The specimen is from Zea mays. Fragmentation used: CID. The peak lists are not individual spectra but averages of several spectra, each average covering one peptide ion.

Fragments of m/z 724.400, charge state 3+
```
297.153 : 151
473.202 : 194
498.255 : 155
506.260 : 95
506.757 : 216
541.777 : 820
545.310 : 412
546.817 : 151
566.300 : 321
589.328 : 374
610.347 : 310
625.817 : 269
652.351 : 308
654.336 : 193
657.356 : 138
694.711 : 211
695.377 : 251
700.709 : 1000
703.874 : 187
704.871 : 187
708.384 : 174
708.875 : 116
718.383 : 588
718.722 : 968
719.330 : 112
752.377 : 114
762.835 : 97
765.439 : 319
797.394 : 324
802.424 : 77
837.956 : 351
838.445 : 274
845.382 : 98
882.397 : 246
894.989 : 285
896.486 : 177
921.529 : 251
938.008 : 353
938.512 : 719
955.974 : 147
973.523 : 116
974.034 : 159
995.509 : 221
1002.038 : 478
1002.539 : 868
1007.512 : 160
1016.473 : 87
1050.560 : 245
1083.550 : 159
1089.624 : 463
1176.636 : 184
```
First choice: APGASILFTHSPAGVLTVAFSK
Confidence: confident, 99%
Lower-ranked matches: nothing close
PTMs: none
Calculated mass: 2170.1786 Da
Bonds covered: 13 of 21
Stretches of unproven order: S5-I6, F8-T9, P12-A13, T17-K22
Peaks accounted for:
* 700.709 = y21+++
* 718.722 = precursor-NH3+++
* 1002.539 = y20++ isotope
* 541.777 = b11++
* 938.512 = y18++ isotope
* 718.383 = precursor-H2O+++
* 1002.038 = y20++
* 1089.624 = y11
* 545.310 = y11++
* 938.008 = y18++
* 837.956 = y16++
* 765.439 = y7
* 610.347 = b7
* 652.351 = y6
* 838.445 = y16++ isotope
* 625.817 = b13++
* 921.529 = y9
* 1050.560 = y21++
* 995.509 = b10
* 473.202 = internal FTHS
* 654.336 = b14++
* 703.874 = b15++
* 1176.636 = y12
* 974.034 = y19++ isotope
* 498.255 = b10++
* 297.153 = b4
* 657.356 = y13++
* 973.523 = y19++